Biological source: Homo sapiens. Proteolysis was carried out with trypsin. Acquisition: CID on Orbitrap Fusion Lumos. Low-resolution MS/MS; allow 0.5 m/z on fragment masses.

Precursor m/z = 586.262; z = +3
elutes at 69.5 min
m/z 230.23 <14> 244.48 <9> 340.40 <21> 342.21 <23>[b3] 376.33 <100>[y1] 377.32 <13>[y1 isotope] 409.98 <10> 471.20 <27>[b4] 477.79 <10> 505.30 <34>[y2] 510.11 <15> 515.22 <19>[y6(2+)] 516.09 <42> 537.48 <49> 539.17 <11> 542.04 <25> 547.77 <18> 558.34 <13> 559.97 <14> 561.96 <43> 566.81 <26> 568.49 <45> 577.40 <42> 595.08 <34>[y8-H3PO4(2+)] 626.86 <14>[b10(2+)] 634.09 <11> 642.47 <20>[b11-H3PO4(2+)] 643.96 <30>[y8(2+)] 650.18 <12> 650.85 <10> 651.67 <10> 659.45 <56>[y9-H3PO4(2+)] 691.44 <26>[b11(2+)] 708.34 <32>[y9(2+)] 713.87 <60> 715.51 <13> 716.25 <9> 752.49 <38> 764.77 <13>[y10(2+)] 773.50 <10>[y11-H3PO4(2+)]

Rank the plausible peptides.
(ac)-ADLEEQLS(ph)DEEK(tmt)
Confidence in the match: very strong